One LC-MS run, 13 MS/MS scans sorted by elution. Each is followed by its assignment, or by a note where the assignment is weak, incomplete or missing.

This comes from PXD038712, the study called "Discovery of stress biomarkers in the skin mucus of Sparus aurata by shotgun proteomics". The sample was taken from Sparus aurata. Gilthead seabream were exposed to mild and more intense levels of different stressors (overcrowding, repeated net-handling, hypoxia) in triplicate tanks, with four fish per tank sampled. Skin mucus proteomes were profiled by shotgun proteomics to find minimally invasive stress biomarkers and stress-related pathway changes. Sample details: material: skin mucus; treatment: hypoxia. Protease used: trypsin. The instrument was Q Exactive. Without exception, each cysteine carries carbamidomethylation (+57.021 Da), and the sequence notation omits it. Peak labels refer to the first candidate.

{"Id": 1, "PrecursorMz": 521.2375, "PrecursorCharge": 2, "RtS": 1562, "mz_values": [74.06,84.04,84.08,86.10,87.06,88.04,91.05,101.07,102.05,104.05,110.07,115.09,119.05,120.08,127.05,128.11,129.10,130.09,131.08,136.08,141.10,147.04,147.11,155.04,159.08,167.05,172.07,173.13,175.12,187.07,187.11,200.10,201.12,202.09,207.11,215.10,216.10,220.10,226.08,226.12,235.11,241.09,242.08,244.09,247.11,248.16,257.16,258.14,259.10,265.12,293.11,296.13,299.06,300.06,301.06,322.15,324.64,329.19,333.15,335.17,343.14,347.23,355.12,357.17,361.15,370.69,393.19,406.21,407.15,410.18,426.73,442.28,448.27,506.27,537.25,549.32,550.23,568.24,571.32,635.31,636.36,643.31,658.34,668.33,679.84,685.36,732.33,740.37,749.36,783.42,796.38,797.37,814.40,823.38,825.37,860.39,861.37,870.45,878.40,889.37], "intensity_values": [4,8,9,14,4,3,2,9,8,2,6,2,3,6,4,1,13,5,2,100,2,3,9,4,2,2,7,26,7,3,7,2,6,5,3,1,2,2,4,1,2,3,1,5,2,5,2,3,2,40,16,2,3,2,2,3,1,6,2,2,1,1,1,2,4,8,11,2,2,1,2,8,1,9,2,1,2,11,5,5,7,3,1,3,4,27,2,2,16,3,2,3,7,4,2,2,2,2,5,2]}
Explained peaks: 84.04 imm E-H2O, 86.10 imm L/I, 87.06 imm N, 102.05 imm E, 104.05 imm M, 136.08 imm Y, 175.12 y1, 216.10 internal EN-CO, 226.08 internal EN-H2O, 244.09 internal EN, 265.12 a2, 293.11 b2, 322.15 y2, 329.19 y3-CH4SO, 357.17 internal NEL, 393.19 y3, 407.15 b3, 442.28 y4-CH4SO, 506.27 y4, 571.32 y5-CH4SO, 635.31 y5, 685.36 y6-CH4SO, 732.33 y6-NH3, 749.36 y6, 814.40 y7-CH4SO, 860.39 y7-H2O, 861.37 y7-NH3, 878.40 y7
Interpretation: YENELAM[Oxidation]R
Reliability: almost certain, 99%
Modifications: oxidation on M7
Cleavages seen: 7 of 7
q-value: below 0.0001

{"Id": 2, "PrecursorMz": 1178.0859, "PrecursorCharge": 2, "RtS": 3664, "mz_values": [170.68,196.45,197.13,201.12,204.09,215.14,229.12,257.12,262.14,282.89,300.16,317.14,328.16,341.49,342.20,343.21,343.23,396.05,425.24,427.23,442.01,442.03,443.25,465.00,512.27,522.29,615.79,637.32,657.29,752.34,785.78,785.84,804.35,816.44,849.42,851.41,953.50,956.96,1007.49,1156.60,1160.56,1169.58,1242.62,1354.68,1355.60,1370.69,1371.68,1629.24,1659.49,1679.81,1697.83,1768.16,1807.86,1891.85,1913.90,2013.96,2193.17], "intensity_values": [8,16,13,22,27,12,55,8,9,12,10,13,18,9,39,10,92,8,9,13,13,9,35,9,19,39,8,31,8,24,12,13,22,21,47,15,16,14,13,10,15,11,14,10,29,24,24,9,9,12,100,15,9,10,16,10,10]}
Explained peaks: 197.13 internal VP, 201.12 a2, 215.14 internal LT, 229.12 b2, 317.14 internal TSQ, 342.20 b3, 343.23 y3, 425.24 b4-H2O, 443.25 b4, 512.27 b5-H2O, 816.44 y8, 849.42 y17²⁺, 953.50 y9, 956.96 y19²⁺, 1007.49 y20²⁺, 1169.58 parent-NH3²⁺, 1242.62 y12, 1370.69 y14, 1371.68 y14 M+1, 1679.81 y17-H2O, 1697.83 y17, 1807.86 y18-H2O, 2013.96 y20
Interpretation: DLLTSQPTEGASTTHGSETVPVK
Reliability: highly likely, 90%
Modifications: none
Cleavages seen: 9 of 22
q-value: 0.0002

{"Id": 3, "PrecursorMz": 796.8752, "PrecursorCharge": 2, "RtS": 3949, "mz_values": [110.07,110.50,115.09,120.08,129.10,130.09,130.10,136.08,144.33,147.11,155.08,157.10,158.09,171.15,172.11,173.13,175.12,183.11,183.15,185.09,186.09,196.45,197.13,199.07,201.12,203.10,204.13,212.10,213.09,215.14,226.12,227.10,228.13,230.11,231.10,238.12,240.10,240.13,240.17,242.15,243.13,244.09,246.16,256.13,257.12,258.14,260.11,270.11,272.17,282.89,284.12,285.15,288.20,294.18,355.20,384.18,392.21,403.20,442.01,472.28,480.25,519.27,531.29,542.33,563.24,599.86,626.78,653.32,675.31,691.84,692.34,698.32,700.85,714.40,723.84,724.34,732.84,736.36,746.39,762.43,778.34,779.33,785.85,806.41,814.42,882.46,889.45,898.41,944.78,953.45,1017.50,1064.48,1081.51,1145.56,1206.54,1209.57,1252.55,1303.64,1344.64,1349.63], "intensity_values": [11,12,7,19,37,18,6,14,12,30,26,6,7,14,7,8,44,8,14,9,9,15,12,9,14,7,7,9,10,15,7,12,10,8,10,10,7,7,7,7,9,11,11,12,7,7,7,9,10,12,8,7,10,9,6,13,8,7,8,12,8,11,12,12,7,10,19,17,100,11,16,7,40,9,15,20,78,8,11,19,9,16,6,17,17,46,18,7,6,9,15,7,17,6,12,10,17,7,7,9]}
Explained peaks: 120.08 imm F, 158.09 y1-NH3, 175.12 y1, 226.12 b3, 238.12 internal PGT-H2O, 256.13 internal PGT, 288.20 y2, 384.18 b5, 531.29 y4, 675.31 y11-H2O²⁺, 700.85 y12-CH4SO²⁺, 723.84 y12-H2O²⁺, 724.34 y12-NH3²⁺, 732.84 y12²⁺, 806.41 y6, 889.45 y7-CH4SO, 953.45 y7, 1017.50 y8-CH4SO, 1064.48 y8-NH3, 1081.51 y8, 1209.57 y9, 1303.64 y11-CH4SO, 1349.63 y11-H2O
Interpretation: GAPGTQQM[Oxidation]FQENIR
Reliability: almost certain, 99%
Modifications: oxidation on M8
Cleavages seen: 9 of 13
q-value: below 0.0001

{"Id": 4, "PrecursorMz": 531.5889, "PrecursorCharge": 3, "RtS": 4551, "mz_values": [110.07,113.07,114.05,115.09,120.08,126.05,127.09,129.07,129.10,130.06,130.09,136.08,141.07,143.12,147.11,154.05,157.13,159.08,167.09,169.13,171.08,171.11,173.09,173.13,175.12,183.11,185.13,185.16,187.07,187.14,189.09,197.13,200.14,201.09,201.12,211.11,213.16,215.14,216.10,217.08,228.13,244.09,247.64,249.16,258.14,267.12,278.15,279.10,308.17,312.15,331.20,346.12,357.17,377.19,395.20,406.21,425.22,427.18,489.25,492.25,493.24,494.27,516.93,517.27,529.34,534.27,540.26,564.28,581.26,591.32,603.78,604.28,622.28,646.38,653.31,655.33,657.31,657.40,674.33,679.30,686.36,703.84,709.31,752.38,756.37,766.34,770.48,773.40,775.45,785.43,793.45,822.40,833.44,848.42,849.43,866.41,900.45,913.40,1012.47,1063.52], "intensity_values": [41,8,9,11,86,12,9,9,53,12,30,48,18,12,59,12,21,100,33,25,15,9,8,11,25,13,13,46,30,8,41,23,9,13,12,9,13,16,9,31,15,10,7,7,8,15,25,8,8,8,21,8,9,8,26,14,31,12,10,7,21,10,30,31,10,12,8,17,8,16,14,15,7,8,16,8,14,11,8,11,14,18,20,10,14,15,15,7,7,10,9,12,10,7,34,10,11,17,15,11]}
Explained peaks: 110.07 imm H, 120.08 imm F, 129.10 y1-H2O, 130.09 y1-NH3, 136.08 imm Y, 147.11 y1, 189.09 a2, 217.08 b2, 331.20 y3, 346.12 b3, 686.36 y6, 785.43 y7, 900.45 y8, 1063.52 y9
Interpretation: SEEAIYDVAFHPSK
Reliability: almost certain, 99%
Modifications: none
Cleavages seen: 8 of 13
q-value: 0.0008

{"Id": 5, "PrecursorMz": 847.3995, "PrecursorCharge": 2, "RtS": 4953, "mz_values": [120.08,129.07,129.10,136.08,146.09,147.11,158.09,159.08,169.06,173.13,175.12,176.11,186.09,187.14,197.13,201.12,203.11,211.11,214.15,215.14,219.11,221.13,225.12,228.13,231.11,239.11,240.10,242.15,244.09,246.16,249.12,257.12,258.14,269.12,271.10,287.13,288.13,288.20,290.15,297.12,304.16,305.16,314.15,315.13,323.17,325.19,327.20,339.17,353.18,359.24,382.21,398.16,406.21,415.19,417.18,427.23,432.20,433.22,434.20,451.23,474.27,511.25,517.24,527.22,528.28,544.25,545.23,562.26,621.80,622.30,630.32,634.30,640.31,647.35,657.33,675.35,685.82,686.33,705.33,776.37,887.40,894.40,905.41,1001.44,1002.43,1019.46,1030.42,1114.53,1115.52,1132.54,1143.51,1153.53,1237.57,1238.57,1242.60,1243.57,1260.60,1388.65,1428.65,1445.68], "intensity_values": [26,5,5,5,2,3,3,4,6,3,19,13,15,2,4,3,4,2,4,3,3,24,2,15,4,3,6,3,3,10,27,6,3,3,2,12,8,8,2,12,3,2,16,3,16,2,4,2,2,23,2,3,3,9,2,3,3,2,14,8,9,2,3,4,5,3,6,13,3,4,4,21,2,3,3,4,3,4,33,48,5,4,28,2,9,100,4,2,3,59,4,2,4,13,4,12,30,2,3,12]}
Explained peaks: 120.08 imm F, 158.09 y1-NH3, 159.08 internal TG, 175.12 y1, 186.09 internal GQ, 214.15 internal QI-CO, 221.13 a2, 228.13 internal IN, 231.11 b2-H2O, 242.15 internal QI, 244.09 internal NE, 246.16 y2, 249.12 b2, 257.12 internal QQ, 269.12 internal TGQ-H2O, 287.13 internal TGQ, 288.13 b3-H2O, 297.12 internal NEA-H2O, 314.15 internal GQQ, 315.13 internal NEA, 359.24 y3, 406.21 a4, 415.19 internal TGQQ, 417.18 b4-NH3, 427.23 internal GQQI, 434.20 b4, 474.27 y4, 544.25 b5-H2O, 545.23 b5-NH3, 562.26 b5, 621.80 y11-H2O²⁺, 622.30 y11-H2O²⁺ M+1, 634.30 y5, 647.35 a6, 657.33 b6-H2O, 675.35 b6, 685.82 y12-H2O²⁺, 686.33 y12-H2O²⁺ M+1, 705.33 y6, 776.37 y7, 887.40 y8-H2O, 905.41 y8, 1001.44 y9-H2O, 1002.43 y9-NH3, 1019.46 y9, 1114.53 y10-H2O, 1115.52 y10-NH3, 1132.54 y10, 1242.60 y11-H2O, 1243.57 y11-NH3, 1260.60 y11, 1388.65 y12, 1428.65 y13-NH3, 1445.68 y13
Interpretation: FTGQQINEAACDLAR
Reliability: almost certain, 99%
Modifications: only the fixed ones
Cleavages seen: 13 of 14
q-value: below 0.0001

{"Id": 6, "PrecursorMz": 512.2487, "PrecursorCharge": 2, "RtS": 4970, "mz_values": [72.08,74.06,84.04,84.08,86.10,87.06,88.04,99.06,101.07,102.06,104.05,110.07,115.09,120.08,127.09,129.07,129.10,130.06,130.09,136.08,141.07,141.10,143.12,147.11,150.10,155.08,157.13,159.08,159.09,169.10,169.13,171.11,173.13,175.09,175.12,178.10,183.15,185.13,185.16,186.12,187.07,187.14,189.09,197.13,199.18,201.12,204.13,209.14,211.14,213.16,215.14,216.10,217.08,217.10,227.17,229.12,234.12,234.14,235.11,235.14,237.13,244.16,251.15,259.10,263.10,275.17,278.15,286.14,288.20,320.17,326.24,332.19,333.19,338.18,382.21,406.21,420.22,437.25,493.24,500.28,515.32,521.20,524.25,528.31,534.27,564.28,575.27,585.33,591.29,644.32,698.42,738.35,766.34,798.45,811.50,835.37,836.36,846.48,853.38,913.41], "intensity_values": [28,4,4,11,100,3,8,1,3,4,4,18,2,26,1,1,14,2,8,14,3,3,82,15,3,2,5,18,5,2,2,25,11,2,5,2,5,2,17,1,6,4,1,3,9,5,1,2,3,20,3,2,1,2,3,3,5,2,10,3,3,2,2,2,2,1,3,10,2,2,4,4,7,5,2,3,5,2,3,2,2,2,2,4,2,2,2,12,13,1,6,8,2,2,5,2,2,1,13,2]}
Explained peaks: 84.08 imm K-NH3, 86.10 imm L/I, 87.06 imm N, 88.04 imm D, 120.08 imm F, 129.10 y1-H2O, 130.09 y1-NH3, 143.12 a2, 147.11 y1, 159.09 imm W, 171.11 b2, 201.12 internal LD-CO, 229.12 internal LD, 235.11 internal DF-CO, 259.10 internal GNS, 263.10 internal DF, 286.14 b3, 333.19 y2, 420.22 y3, 534.27 y4, 591.29 y5, 738.35 y6, 835.37 y7-H2O, 836.36 y7-NH3, 853.38 y7
Interpretation: GLDFGNSWK
Reliability: almost certain, 99%
Modifications: none
Cleavages seen: 7 of 8
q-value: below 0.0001

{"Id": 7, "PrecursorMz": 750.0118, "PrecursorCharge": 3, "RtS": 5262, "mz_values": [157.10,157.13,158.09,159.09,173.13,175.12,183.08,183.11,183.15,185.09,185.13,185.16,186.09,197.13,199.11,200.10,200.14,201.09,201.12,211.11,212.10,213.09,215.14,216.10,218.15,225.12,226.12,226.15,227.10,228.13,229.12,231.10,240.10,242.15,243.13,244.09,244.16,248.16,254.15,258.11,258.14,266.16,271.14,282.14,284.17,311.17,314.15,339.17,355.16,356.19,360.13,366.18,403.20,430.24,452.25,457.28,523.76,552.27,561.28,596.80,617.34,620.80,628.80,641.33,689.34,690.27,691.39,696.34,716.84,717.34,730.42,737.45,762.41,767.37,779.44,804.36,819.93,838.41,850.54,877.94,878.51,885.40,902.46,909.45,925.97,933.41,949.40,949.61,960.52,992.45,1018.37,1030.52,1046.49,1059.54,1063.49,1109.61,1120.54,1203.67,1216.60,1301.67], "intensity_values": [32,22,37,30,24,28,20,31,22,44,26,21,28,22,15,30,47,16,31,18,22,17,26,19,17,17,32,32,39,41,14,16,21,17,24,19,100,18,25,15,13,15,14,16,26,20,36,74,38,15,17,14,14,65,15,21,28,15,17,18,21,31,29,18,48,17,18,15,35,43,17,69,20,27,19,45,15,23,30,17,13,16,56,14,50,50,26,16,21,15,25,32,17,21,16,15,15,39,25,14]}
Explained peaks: 157.10 a2, 158.09 y1-NH3, 159.09 imm W, 175.12 y1, 185.09 b2, 430.24 y4, 561.28 y5, 628.80 y12²⁺, 689.34 y7, 804.36 y8, 933.41 y9, 992.45 b8, 1046.49 y10
Interpretation: SPWSNKYEP[Oxidation]PIEDGAMPSAR
Reliability: less likely, 35%
Competing matches: SPWSNKYEPP[Oxidation]IEDGAMPSAR (less likely, 35%); SPW[Oxidation]SNKYEPPIEDGAMPSAR (less likely, 20%)

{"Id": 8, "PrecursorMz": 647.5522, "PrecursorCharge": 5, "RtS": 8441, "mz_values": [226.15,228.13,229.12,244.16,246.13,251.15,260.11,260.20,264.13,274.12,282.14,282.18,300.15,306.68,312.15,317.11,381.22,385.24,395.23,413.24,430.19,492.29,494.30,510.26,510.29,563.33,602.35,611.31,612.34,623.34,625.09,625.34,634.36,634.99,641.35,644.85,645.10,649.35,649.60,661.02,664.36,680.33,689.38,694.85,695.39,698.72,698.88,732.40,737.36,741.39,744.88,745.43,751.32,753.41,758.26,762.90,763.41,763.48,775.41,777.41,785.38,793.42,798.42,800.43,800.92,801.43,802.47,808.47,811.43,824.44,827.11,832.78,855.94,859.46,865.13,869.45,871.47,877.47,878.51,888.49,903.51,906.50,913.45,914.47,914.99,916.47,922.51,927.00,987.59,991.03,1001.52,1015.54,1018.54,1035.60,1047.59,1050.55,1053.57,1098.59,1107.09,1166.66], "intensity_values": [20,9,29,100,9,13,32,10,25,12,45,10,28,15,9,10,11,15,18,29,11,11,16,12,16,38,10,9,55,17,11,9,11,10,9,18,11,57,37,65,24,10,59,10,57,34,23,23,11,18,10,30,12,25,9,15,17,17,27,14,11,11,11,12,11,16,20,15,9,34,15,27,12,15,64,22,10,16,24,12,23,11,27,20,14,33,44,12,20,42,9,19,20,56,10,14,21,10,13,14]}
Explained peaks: 226.15 y2-H2O, 228.13 internal GAV, 229.12 b2, 244.16 y2, 282.14 internal PTT-H2O, 300.15 internal PTT, 381.22 y3, 413.24 internal LPTT, 510.26 b5-H2O, 510.29 internal PTTLP, 623.34 b6-H2O, 641.35 b6, 661.02 y18³⁺, 698.72 y19³⁺, 732.40 y20³⁺, 763.48 y7, 800.43 y22³⁺, 832.78 y23³⁺, 865.13 y24³⁺, 877.47 y15²⁺, 878.51 y8, 927.00 y16²⁺, 991.03 y18²⁺
Interpretation: DLPTTLPPGFTIGAVLERENPHDAVVLHPK
Reliability: highly likely, 90%
Modifications: none
Cleavages seen: 13 of 29
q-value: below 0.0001

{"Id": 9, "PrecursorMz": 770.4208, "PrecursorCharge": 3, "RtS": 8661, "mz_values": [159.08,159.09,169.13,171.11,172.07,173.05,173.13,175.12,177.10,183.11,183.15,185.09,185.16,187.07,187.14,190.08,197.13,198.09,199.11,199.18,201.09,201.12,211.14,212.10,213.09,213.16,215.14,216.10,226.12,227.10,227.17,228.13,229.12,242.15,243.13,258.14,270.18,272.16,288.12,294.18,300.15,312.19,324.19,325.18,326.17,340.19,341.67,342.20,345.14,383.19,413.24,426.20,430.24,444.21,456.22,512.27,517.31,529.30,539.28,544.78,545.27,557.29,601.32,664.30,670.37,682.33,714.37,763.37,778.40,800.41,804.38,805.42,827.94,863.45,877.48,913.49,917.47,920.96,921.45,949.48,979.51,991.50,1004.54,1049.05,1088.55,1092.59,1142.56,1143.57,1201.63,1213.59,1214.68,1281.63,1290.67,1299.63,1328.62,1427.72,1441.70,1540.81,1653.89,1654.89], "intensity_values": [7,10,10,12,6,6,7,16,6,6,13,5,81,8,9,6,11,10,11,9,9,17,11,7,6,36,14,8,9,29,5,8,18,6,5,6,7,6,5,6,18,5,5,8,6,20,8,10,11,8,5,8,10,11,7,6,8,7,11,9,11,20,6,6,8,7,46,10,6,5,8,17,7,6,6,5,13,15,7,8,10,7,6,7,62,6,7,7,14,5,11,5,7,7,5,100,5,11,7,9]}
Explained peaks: 159.09 imm W, 185.16 a2, 198.09 internal GSA-H2O, 213.16 b2, 216.10 internal GSA, 258.14 y2-H2O, 270.18 b3, 288.12 internal SAE, 300.15 internal AEV, 324.19 internal EVL-H2O, 340.19 internal LPE, 342.20 internal EVL, 345.14 internal GSAE, 413.24 internal AEVL, 529.30 a6, 539.28 b6-H2O, 544.78 y8²⁺, 557.29 b6, 601.32 y9²⁺, 714.37 y11²⁺, 805.42 y6, 991.50 y7, 1049.05 y18²⁺, 1088.55 y8, 1201.63 y9, 1427.72 y11, 1540.81 y12, 1653.89 y13, 1654.89 y13 M+1
Interpretation: LVGSAEVLLPELPWPREFEK
Reliability: almost certain, 99%
Modifications: none
Cleavages seen: 10 of 19
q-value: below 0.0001

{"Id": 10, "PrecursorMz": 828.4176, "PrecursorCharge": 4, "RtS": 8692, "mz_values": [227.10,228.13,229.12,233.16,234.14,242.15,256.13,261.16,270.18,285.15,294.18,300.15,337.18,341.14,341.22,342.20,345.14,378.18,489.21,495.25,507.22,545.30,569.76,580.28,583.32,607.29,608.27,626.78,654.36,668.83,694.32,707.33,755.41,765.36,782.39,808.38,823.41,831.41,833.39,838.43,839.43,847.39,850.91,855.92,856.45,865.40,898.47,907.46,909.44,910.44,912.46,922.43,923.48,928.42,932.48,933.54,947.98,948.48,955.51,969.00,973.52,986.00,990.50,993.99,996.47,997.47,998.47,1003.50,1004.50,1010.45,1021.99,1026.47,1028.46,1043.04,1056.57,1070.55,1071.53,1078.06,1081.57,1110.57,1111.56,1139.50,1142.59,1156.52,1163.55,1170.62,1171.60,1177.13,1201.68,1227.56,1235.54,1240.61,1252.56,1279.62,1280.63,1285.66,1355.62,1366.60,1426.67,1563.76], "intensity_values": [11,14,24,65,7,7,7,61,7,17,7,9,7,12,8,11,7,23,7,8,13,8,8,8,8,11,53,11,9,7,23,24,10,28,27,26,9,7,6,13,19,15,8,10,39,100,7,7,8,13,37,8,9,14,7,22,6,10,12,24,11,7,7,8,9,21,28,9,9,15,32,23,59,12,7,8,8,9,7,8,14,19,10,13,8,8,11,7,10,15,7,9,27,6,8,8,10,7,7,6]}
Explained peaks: 228.13 internal NL, 229.12 internal EV, 233.16 a2, 261.16 b2, 285.15 internal IGN, 300.15 internal VEA, 378.18 y3, 489.21 y4-H2O, 507.22 y4, 545.30 b5, 569.76 y10-H2O²⁺, 608.27 y5, 707.33 y6, 808.38 y7, 847.39 y8-H2O, 856.45 b8-NH3, 865.40 y8, 912.46 b17²⁺, 969.00 b18²⁺, 1010.45 y9-H2O, 1028.46 y9, 1078.06 b20²⁺, 1081.57 b10, 1139.50 y10-NH3, 1156.52 y10, 1227.56 y11
Interpretation: IFIGNLSQHAGKEEVEALFAQYGTVTECAK
Reliability: highly likely, 90%
Modifications: only the fixed ones
Cleavages seen: 14 of 29
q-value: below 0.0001

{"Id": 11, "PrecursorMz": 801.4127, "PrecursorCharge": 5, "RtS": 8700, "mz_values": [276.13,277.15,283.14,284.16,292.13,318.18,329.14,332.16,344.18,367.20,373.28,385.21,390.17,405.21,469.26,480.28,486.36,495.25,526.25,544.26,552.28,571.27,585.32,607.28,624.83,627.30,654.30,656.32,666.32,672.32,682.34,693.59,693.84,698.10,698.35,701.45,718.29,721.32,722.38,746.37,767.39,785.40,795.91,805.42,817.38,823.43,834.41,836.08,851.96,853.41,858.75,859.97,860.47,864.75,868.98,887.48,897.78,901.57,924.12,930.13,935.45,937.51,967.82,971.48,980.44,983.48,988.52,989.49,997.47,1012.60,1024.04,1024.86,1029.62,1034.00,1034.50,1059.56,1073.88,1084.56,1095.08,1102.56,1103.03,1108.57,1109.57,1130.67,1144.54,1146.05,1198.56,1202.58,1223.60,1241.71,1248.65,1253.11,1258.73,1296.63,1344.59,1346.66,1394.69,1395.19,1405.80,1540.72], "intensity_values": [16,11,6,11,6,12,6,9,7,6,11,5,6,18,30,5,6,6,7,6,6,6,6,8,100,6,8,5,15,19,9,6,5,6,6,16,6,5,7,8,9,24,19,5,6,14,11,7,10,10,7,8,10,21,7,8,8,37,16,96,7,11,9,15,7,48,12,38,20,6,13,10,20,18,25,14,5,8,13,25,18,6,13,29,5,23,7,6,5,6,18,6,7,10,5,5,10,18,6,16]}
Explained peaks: 284.16 internal PVS, 318.18 internal IFG, 329.14 internal AEQ, 344.18 b3, 385.21 internal PVST, 469.26 y7²⁺, 526.25 b5-H2O, 544.26 b5, 585.32 internal PVSTLS, 624.83 y10²⁺, 654.30 b6-H2O, 672.32 b6, 682.34 y11²⁺, 746.37 y12²⁺, 767.39 b7-H2O, 785.40 b7, 795.91 y13²⁺, 864.75 y22³⁺, 897.78 y23³⁺, 930.13 y24³⁺, 937.51 y7, 967.82 y25³⁺, 971.48 b9-H2O, 983.48 y16²⁺, 989.49 b9, 1034.00 y17²⁺, 1034.50 y17²⁺ M+1, 1059.56 b20-NH3²⁺, 1084.56 b10-H2O, 1146.05 y19²⁺, 1202.58 y20²⁺, 1248.65 y10, 1253.11 y21²⁺, 1296.63 y22²⁺, 1346.66 y11-NH3, 1394.69 y24²⁺, 1395.19 y24²⁺ M+1
Interpretation: TLEAEQIFGLLPVSTLSHTPYDVQDPVDCLHVRPR
Reliability: almost certain, 99%
Modifications: only the fixed ones
Cleavages seen: 19 of 34
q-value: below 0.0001

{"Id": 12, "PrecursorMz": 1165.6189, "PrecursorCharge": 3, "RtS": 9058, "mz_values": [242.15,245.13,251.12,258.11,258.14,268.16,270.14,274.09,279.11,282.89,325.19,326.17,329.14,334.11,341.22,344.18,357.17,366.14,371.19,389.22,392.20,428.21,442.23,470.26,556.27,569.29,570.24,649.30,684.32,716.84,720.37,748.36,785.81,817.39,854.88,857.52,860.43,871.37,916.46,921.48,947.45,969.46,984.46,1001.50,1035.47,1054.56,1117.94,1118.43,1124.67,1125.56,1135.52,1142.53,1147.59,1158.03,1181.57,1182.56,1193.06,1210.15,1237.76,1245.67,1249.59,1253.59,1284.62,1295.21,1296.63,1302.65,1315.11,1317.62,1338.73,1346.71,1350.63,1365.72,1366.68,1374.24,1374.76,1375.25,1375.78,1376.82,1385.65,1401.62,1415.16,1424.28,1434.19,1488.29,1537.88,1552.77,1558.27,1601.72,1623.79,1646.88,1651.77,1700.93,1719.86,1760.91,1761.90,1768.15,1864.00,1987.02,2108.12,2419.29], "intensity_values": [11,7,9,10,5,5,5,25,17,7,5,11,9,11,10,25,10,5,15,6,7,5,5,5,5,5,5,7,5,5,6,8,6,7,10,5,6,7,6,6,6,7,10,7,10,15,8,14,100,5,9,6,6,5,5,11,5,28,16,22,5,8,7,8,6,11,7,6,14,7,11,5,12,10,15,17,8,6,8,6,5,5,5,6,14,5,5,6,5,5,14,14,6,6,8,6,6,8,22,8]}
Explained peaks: 251.12 a2, 258.14 internal VAS, 268.16 internal VAP, 270.14 internal APT, 279.11 b2, 357.17 internal QEV, 371.19 internal LQE, 389.22 internal FLQ, 392.20 b3, 428.21 internal QEVA, 470.26 internal LQEV, 649.30 b5, 720.37 a6, 748.36 b6, 857.52 y8, 871.37 internal PFYYYH, 1054.56 y18²⁺, 1124.67 y11, 1210.15 y21²⁺, 1237.76 y12, 1245.67 y22²⁺, 1295.21 y23²⁺, 1338.73 y24²⁺, 1365.72 y25-NH3²⁺, 1374.24 y25²⁺, 1488.29 y27²⁺, 1537.88 y14, 1700.93 y15, 1864.00 y16, 2108.12 y18, 2419.29 y21
Interpretation: MFLQEVASVAPTLPFYYYHIPAVTGVNVLVR
Reliability: almost certain, 99%
Modifications: none
Cleavages seen: 16 of 30
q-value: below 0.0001

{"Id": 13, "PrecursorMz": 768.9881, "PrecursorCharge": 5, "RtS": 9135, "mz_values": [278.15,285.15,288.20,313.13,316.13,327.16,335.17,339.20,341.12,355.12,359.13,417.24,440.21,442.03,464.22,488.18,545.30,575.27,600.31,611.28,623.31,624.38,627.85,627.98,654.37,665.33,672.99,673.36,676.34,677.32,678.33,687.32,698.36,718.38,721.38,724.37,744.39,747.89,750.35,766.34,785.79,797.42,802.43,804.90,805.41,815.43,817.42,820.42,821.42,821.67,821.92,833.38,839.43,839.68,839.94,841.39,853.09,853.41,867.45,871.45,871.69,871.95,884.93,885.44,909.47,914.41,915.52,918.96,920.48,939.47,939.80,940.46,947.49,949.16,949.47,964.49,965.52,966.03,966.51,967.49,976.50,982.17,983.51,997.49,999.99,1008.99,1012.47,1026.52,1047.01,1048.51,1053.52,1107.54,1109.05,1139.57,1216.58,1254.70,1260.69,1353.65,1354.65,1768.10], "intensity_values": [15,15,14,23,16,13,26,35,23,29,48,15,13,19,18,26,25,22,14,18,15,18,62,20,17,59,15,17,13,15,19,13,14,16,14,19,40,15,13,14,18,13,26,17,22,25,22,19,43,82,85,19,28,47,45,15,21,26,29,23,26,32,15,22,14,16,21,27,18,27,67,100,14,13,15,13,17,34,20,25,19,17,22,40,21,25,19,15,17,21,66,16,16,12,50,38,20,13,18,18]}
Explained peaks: 278.15 y2, 335.17 y3, 339.20 internal PQI, 341.12 b3-H2O, 359.13 b3, 464.22 y4, 488.18 b4, 600.31 internal PFQNL, 611.28 y5, 672.99 y18³⁺, 677.32 y11²⁺, 724.37 y6, 853.41 y7, 939.47 y25³⁺, 939.80 y25³⁺ M+1, 940.46 y17²⁺, 949.47 y8-NH3, 982.17 y26³⁺, 999.99 y18-H2O²⁺, 1008.99 y18²⁺, 1053.52 y9, 1109.05 b20²⁺, 1216.58 y10, 1353.65 y11, 1354.65 y11 M+1
Interpretation: DGWEAPQIKPFQNLSLHPASSALHYSIELFEGMK
Reliability: almost certain, 99%
Modifications: none
Cleavages seen: 16 of 33
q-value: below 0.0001